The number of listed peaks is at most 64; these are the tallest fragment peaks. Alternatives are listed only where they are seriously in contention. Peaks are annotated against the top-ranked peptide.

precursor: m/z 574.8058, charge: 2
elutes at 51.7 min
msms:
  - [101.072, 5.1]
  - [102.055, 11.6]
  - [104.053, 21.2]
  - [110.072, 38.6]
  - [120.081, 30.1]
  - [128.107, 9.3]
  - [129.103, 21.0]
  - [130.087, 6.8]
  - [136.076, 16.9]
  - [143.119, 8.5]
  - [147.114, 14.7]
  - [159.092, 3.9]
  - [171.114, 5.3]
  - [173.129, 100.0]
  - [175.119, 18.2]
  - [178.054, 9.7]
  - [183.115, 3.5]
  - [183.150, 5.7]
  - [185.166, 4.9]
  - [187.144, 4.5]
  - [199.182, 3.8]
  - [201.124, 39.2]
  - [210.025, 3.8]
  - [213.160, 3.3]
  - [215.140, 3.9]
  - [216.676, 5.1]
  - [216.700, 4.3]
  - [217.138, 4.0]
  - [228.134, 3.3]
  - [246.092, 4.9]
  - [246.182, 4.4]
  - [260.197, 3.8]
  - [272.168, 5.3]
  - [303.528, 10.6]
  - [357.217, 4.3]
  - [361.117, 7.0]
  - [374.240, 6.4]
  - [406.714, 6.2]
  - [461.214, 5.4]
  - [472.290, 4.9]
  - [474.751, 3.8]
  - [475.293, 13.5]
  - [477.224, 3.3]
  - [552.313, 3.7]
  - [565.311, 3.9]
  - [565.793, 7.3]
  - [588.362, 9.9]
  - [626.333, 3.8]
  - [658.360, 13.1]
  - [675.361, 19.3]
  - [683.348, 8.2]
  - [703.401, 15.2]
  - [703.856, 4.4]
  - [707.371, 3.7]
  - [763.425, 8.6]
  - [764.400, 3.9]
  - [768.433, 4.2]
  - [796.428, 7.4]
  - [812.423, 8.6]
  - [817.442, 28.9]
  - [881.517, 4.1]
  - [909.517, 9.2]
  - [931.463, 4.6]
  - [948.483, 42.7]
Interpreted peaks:
m/z 104.053: immonium M
m/z 129.103: y1-H2O
m/z 130.087: y1-NH3
m/z 147.114: y1
m/z 173.129: a2
m/z 183.115: b2-H2O
m/z 187.144: internal-IT-CO
m/z 201.124: b2
m/z 215.140: internal-IT
m/z 228.134: internal-NL
m/z 246.092: internal-MN
m/z 260.197: y2
m/z 357.217: y3-NH3
m/z 361.117: internal-MND
m/z 374.240: y3
m/z 474.751: y8++
m/z 475.293: y4
m/z 565.793: parent-H2O++
m/z 703.401: y6
m/z 817.442: y7
m/z 931.463: y8-NH3
m/z 948.483: y8
Proposed peptide: SIMNDITNLK
Probability: 0.99
PTMs: none
Chemical formula: C48H85N13O17S
Calculated monoisotopic mass: 1147.5907 Da
Share of listed intensity explained: 51%
Order taken from the database: S1-I2, D5-I6

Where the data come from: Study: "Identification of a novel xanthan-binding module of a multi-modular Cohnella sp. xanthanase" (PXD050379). Source species: Cohnella sp. Protease used: trypsin. Spectra were recorded on Q Exactive HF using HCD fragmentation.